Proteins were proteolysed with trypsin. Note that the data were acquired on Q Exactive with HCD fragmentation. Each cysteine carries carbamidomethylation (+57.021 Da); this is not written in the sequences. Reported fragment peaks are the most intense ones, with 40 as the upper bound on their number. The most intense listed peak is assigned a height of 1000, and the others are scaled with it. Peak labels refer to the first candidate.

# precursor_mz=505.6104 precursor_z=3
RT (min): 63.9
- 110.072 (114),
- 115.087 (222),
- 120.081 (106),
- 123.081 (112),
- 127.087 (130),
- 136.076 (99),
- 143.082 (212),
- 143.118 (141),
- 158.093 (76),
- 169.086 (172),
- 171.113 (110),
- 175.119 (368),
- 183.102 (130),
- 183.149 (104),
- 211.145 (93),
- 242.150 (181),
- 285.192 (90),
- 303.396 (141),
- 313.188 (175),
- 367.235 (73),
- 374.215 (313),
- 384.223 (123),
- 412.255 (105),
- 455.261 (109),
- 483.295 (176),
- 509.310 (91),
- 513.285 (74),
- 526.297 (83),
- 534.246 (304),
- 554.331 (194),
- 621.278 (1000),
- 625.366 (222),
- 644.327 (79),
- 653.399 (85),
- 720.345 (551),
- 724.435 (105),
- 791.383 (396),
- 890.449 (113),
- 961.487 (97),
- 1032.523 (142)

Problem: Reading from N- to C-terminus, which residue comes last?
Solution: Arginine, R.

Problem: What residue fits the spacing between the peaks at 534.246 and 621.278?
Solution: Between the peaks lies a gap of 87.032, matching serine (S), for which the residue mass is 87.032.

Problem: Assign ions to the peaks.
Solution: 621.278 [y6+], 720.345 [y7+], 791.383 [y8+], 175.119 [y1+], 374.215 [y4+], 534.246 [y5+], 625.366 [b8+], 115.087 [a2+], 143.082 [b2+], 554.331 [b7+], 242.150 [internal AGL], 483.295 [b6+], 313.188 [internal AAGL], 1032.523 [y11+], 143.118 [internal GL-CO], 384.223 [b5+], 890.449 [y9+], 171.113 [internal GL], 724.435 [b9+], 961.487 [y10+], 158.093 [y1-NH3+]

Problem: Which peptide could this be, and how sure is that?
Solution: AAAGLVAAVAVSCGAAR [high, 99%]

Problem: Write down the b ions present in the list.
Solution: b2, b5, b6, b7, b8 and b9.